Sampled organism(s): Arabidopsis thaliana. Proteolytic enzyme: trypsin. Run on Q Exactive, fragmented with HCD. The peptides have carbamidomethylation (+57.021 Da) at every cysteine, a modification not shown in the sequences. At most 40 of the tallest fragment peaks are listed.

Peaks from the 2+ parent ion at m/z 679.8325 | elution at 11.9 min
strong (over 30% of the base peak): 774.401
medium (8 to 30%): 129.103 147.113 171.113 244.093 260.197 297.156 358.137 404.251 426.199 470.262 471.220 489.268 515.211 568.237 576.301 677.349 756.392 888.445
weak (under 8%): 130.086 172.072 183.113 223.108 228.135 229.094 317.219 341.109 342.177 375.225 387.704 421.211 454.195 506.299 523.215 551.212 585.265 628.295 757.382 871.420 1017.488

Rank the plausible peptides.
LGGNENPTSNDLK (firm, 99%)

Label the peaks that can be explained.
  774.40 y7
  888.45 y8
  260.20 y2
  515.21 int. PTSND
  576.30 y5
  147.11 y1
  171.11 b2
  677.35 y6
  358.14 int. NEN
  756.39 y7-H2O
  471.22 b5
  129.10 y1-H2O
  489.27 y4
  244.09 int. NE
  568.24 b6-NH3
  757.38 y7-NH3
  342.18 b4
  229.09 int. GGN
  454.20 b5-NH3
  228.14 b3
  1017.49 y9
  130.09 y1-NH3
  172.07 int. GN
  871.42 y8-NH3
  387.70 y7^2
  375.23 y3
  628.30 int. PTSNDL
  585.27 b6

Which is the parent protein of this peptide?
Large ribosomal subunit protein P2x (RPP2C, Q9LH85), residues 12 to 24; number of other genes with the same peptide: 1.

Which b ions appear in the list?
b2, b3, b4, b5 and b6.

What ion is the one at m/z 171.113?
The signal at m/z 171.113 is annotated b2: the first 2 residues (LG), charge 1+.

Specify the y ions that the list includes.
y1, y2, y3, y4, y5, y6, y7, y8 and y9.